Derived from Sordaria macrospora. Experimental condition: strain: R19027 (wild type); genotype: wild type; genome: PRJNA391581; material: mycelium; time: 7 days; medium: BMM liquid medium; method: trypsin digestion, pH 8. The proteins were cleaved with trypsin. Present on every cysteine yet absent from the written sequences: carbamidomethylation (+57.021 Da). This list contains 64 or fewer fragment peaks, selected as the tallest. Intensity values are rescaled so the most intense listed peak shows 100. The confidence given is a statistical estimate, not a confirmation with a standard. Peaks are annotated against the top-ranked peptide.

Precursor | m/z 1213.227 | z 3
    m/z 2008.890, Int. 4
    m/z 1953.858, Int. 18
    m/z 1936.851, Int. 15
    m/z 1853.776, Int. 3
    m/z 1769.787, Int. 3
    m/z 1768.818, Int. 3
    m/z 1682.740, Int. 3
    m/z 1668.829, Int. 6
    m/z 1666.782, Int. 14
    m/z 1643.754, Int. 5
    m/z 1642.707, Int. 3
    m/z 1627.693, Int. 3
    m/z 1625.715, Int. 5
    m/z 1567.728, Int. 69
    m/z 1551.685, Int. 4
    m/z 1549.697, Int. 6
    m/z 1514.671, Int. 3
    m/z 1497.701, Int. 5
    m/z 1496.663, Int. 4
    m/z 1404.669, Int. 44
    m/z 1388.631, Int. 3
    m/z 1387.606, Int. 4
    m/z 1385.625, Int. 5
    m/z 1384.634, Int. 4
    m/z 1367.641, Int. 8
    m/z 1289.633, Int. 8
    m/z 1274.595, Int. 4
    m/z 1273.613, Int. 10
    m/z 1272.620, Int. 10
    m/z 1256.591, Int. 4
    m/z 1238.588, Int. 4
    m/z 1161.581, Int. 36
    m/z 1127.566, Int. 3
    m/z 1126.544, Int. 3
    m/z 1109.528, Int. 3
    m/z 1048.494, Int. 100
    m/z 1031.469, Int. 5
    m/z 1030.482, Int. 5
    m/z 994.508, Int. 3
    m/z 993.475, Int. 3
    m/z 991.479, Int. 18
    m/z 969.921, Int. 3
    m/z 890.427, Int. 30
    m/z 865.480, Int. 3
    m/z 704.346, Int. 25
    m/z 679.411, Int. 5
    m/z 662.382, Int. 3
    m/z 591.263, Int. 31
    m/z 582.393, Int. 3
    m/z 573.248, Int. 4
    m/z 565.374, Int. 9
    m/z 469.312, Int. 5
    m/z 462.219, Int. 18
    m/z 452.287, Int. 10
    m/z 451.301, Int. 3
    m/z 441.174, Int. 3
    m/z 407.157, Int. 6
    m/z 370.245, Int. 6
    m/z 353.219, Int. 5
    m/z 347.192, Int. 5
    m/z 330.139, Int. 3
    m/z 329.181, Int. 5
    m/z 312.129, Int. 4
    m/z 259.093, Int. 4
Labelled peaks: 347.192 is y3 +EAK | 462.219 is y4 +D | 591.263 is y5 +E | 704.346 is y6 +I | 890.427 is y7 +W | 991.479 is y8 +T | 1048.494 is y9 +G | 1161.581 is y10 +L | 1289.633 is y11 +Q | 1404.669 is y12 +D | 1567.728 is y13 +Y | 1666.782 is y14 +V | 370.245 is b3 +QKL | 469.312 is b4 +V | 582.393 is b5 +L | 329.181 is y3-H2O | 573.248 is y5-H2O | 1030.482 is y9-H2O | 1031.469 is y9-NH3 | 1272.620 is y11-NH3 | 1549.697 is y13-H2O | 353.219 is b3-NH3 | 451.301 is b4-H2O | 452.287 is b4-NH3 | 565.374 is b5-NH3 | 679.411 is b6-NH3 | 865.480 is b8-NH3 | 994.508 is b9-NH3 | 1238.588 is b11-NH3 | 1367.641 is b12-NH3 | 1496.663 is b13-NH3 | 1625.715 is b14-NH3 | 1682.740 is b15-NH3 | 1853.776 is b17-NH3 | 1953.858 is b18-H2O | 259.093 is int. EE | 330.139 is int. GGNT | 407.157 is int. YDQ | 1273.613 is y11-NH3 M+1
Sequences that fit: {"QKLVLNGEEDEEEEGGNTVYDQLGTWIEDEAK": "99%"}
Molecular formula: C155H237N39O62
Cleavages seen: 15 of 31
Organism: Sordaria macrospora